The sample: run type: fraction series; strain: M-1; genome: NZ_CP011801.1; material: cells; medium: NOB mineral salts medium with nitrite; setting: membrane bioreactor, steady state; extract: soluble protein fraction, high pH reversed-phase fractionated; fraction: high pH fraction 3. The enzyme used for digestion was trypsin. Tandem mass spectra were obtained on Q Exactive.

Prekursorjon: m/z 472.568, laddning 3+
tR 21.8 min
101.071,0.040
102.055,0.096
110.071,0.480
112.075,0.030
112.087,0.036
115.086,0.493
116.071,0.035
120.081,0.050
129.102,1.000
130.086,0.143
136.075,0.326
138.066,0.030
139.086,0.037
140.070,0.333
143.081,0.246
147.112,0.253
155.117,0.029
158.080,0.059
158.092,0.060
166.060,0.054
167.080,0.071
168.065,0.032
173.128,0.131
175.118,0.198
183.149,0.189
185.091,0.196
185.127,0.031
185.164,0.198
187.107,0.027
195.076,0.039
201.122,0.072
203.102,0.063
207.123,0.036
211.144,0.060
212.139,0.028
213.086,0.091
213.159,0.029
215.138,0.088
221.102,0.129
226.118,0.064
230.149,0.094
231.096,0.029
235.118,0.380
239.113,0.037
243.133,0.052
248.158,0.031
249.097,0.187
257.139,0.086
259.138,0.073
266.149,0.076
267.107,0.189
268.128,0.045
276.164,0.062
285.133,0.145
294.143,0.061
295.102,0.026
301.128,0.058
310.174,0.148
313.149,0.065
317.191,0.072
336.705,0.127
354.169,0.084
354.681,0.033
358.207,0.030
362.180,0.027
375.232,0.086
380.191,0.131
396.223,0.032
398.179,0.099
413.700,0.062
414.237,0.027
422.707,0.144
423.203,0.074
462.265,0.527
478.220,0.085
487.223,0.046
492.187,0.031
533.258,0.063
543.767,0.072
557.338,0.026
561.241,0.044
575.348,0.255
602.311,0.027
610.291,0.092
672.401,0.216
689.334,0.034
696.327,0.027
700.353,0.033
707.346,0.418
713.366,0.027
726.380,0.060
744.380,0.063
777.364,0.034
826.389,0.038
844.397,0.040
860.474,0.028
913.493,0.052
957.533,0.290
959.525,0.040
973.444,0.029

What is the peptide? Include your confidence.
ETVIEHPHYYK, firm, 99%

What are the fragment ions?
a1 102.06, immonium H 110.07, y1-H2O 129.10, y1-NH3 130.09, immonium Y 136.08, y1 147.11, a2 203.10, b2-H2O 213.09, b2 231.10, y2 310.17, IEH-H2O internal 362.18, IEH internal 380.19, PHY internal 398.18, y6(2+) 422.71, y7-H2O(2+) 478.22, y7(2+) 487.22, y8(2+) 543.77, PHYY internal 561.24, y4 610.29, y5 707.35, y6 844.40, y7 973.44
Further peaks fit a co-eluting peptide: AASTKPSTPLSVTR/3 at m/z 472.60, with b2 143.08, y1 175.12, y2 276.16, y3 375.23, y4 462.27, y5 575.35, y6 672.40, b8 744.38, y8 860.47, y9 957.53